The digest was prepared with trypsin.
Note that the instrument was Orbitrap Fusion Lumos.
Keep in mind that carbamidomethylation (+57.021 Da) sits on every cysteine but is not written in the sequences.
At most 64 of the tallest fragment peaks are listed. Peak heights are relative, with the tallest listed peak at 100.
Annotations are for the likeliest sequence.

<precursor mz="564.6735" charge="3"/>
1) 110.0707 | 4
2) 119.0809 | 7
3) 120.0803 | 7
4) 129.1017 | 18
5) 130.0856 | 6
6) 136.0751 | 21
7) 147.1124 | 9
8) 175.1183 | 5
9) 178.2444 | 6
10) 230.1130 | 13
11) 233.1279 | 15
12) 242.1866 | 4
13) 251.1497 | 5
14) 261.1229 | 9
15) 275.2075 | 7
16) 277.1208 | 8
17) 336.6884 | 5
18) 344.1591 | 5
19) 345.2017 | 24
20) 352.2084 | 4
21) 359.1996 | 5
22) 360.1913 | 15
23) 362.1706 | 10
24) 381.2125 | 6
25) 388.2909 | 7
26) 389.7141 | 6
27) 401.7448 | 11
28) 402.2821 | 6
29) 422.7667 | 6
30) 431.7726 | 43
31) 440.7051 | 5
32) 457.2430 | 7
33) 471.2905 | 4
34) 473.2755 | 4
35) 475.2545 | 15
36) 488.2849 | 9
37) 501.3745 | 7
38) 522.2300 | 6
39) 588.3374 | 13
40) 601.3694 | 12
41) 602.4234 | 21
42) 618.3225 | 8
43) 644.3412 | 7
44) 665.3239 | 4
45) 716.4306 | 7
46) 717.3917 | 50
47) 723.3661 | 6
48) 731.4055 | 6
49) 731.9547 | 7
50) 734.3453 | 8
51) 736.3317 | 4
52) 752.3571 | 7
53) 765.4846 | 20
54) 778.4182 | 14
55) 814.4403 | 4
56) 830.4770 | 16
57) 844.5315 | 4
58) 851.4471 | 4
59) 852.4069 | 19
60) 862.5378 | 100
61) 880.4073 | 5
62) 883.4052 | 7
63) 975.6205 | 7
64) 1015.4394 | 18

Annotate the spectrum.
147.1124 (y1); 275.2075 (y2); 388.2909 (y3); 501.3745 (y4); 602.4234 (y5); 765.4846 (y6); 862.5378 (y7); 431.7726 (y7(2+)); 975.6205 (y8); 731.9547 (y12(2+)); 230.1130 (b2); 618.3225 (b5); 717.3917 (b6); 359.1996 (b6(2+)); 830.4770 (b7); 129.1017 (y1-H2O); 130.0856 (y1-NH3); 844.5315 (y7-H2O); 422.7667 (y7-H2O(2+)); 233.1279 (int PY-CO); 242.1866 (int IK); 261.1229 (int PY); 344.1591 (int PYT-H2O); 360.1913 (int PYV); 362.1706 (int PYT); 473.2755 (int PYVL); 475.2545 (int LPYT); 488.2849 (int KPYV); 588.3374 (int PYTII); 716.4306 (int PYTIIK); 136.0751 (imm Y)

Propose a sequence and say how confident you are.
TQKPYVLPYTIIKK
Estimated confidence: 0.99

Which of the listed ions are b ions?
b2, b5, b6 and b7.

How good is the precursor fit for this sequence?
The calculated m/z comes out at 564.6747, for an error of -2.1 ppm.

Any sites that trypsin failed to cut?
1; cleavage was missed after K13.

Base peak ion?
m/z 862.5378, ion y7, the last 7 residues (PYTIIKK), charge 1+.